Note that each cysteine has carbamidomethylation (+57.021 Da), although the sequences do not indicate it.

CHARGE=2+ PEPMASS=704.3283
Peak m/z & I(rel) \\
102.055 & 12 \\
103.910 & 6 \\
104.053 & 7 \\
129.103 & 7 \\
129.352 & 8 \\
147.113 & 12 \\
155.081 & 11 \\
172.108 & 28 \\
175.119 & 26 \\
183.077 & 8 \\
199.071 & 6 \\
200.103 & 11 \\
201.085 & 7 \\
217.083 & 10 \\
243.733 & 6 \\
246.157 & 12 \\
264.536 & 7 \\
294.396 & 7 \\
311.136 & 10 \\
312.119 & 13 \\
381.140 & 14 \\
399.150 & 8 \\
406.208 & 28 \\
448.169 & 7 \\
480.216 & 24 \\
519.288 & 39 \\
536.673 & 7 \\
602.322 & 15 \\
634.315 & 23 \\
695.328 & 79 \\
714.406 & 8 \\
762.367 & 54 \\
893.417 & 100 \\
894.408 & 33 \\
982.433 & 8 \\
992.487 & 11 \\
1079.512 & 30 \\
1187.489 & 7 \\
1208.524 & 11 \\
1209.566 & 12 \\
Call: QAESVMQDLGSSR - good, 90%
Precursor error: -2.8 ppm | Intensity explained: 70% | Bond coverage: 9 of 12 | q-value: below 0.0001 | Source protein: E3 ubiquitin-protein ligase TRIP12 (Trip12, G5E870) | Protein positions: 1634-1646
What each peak is: 102.055 = immonium E, 104.053 = immonium M, 172.108 = a2, 175.119 = y1, 183.077 = b2-NH3, 199.071 = internal ES-H2O, 200.103 = b2, 201.085 = internal AE, 217.083 = internal ES, 311.136 = b3-H2O, 312.119 = b3-NH3, 399.150 = b4-NH3, 406.208 = y4, 519.288 = y5, 634.315 = y6, 695.328 = p-H2O^2+, 762.367 = y7, 893.417 = y8, 992.487 = y9, 1079.512 = y10

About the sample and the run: The specimen is from Mus musculus. Sample conditions: strain: MC38; tumor type: colorectal cancer; extract: membrane-enriched fraction. The proteins had been digested by trypsin. Instrument: Q Exactive, HCD.